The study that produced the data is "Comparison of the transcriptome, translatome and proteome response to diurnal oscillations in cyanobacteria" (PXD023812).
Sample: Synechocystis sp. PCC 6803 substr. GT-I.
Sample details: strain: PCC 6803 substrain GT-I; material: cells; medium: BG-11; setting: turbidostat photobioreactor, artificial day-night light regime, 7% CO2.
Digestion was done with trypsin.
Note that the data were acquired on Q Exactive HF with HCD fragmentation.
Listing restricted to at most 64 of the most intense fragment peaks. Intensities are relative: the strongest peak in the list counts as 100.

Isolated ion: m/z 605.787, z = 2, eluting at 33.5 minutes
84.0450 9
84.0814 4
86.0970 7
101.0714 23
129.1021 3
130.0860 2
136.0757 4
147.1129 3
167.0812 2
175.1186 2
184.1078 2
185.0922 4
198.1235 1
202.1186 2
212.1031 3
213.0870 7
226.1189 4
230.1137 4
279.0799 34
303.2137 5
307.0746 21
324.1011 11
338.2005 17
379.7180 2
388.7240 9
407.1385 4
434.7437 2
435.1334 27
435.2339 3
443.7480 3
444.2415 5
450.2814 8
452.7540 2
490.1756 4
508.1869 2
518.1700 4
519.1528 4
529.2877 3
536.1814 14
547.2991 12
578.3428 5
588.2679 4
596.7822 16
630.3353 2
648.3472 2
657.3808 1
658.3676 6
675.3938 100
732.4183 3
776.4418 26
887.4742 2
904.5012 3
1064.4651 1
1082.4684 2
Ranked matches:
* C[Pyro-carbamidomethyl]YQTPQFRK, probability 75%
* another sequence or form, probability 25%
Measured neutral mass: 1209.559 Da
What each peak is:
m/z 675.39: y5+
m/z 279.08: a2+
m/z 435.13: b3+
m/z 776.44: y6+
m/z 101.07: Q immonium
m/z 307.07: b2+
m/z 338.20: y5++
m/z 596.78: precursor-H2O++
m/z 536.18: b4+
m/z 84.05: Q-NH3 immonium
m/z 388.72: y6++
m/z 450.28: y3+
m/z 658.37: y5-NH3+
m/z 303.21: y2+
m/z 578.34: y4+
m/z 444.24: y7-NH3++
m/z 519.15: b4-NH3+
m/z 230.11: internal QT
m/z 518.17: b4-H2O+
m/z 84.08: K-NH3 immonium
m/z 136.08: Y immonium
m/z 226.12: internal PQ
m/z 407.14: a3+
m/z 147.11: y1+
m/z 212.10: internal QT-H2O
m/z 443.75: y7-H2O++
m/z 529.29: internal PQFR
m/z 904.50: y7+
m/z 129.10: y1-H2O+
m/z 887.47: y7-NH3+
m/z 508.19: a4+
m/z 202.12: internal QT-CO
m/z 452.75: y7++
m/z 379.72: y6-H2O++
m/z 130.09: y1-NH3+
m/z 1064.47: b8+
m/z 198.12: internal PQ-CO